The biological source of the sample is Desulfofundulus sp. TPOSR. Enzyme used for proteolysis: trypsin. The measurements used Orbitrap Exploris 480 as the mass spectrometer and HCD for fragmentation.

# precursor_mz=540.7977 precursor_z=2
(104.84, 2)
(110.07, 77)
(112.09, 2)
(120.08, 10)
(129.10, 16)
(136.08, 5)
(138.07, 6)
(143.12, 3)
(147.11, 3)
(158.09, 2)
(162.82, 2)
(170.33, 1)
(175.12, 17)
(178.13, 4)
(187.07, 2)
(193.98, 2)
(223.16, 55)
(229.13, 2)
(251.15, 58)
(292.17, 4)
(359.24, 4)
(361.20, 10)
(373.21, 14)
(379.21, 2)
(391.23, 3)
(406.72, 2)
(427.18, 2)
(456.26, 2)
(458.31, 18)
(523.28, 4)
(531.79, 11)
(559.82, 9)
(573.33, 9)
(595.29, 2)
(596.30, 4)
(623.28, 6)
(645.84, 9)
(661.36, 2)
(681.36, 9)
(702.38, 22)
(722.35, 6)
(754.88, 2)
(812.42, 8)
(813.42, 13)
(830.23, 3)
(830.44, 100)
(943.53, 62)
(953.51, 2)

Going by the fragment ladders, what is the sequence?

The precursor ion at m/z 540.7977 carries charge 2+, so its neutral mass is 1079.581 Da.

The y-ion series, read from the C-terminus, with a start of 19.018 (water plus a proton):
y1 175.12: +156.10 = R
y3 359.24: +184.12 = a gap consistent with A + L/I
y4 458.31: +99.07 = V
y5 573.33: +115.02 = D
y6 702.38: +129.05 = E
y7 830.44: +128.06 = Q
y8 943.53: +113.09 = L/I
Remainder from the last y ion to MH+: 137.06 = H

Series: b; read from: N-terminus; start: a proton (1.007):
b2 251.15: +250.14 = a gap consistent with H + L/I
b3 379.21: +128.06 = Q
b5 623.28: +244.07 = a gap consistent with D + E, or M(+15.99) + P
b6 722.35: +99.07 = V
Subtracting water and the last b ion from MH+: 340.23 = an unresolved gap

These singly charged ions give only part of the sequence: HLQEDV[184.12 Da]R. L is written for L/I.

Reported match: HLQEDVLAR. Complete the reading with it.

- LA: calculated 184.121, observed 184.12
Whole peptide: calculated 1079.572 Da, measured 1079.581.

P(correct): 99%
Ion assignments:
110.07  H immonium
112.09  R-17 immonium
158.09  y1-17
175.12  y1
223.16  a2
229.13  y2-17
251.15  b2
359.24  y3
361.20  b3-18
379.21  b3
406.72  y7-18^2
458.31  y4
531.79  precursor-18^2
573.33  y5
595.29  a5
623.28  b5
702.38  y6
722.35  b6
813.42  y7-17
830.44  y7
943.53  y8